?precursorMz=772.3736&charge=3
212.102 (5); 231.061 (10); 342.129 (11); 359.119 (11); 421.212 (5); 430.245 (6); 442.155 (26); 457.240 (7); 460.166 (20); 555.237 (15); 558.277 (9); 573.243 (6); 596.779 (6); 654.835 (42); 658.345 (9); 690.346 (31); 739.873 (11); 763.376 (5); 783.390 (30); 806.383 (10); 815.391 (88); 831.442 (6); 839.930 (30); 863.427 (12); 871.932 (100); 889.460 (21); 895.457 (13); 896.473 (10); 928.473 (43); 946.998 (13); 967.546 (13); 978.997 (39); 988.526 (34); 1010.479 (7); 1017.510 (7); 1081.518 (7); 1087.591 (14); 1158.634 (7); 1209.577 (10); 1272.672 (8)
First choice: DDQTLLSYGLQADHTVHM[+15.9949]VR [0.98]
Intensity explained: 72% | Bonds covered: 11 of 19 | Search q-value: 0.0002 | Neutral mass: 2314.099 Da | Order not shown by the fragments: S7-Y8, G9-L10, H14-V16, H17-R20
Peak labels: 558.277 y4 | 895.457 y7 | 1010.479 y8 | 1081.518 y9 | 1209.577 y10 | 690.346 y12 2+ | 815.391 y14 2+ | 871.932 y15 2+ | 928.473 y16 2+ | 978.997 y17 2+ | 231.061 b2 | 359.119 b3 | 460.166 b4 | 596.779 y10-NH3 2+ | 658.345 y12-CH4SO 2+ | 783.390 y14-CH4SO 2+ | 806.383 y14-H2O 2+ | 839.930 y15-CH4SO 2+ | 863.427 y15-NH3 2+ | 896.473 y16-CH4SO 2+ | 946.998 y17-CH4SO 2+ | 442.155 b4-H2O | 555.237 b5-H2O

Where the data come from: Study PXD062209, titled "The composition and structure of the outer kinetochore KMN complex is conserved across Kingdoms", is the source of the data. Source species: Arabidopsis thaliana. Sample conditions: material: cell suspension culture; extract: GSrhino affinity purification, on-bead digest. Proteins were cut into peptides with trypsin. The measurements were made on Q Exactive.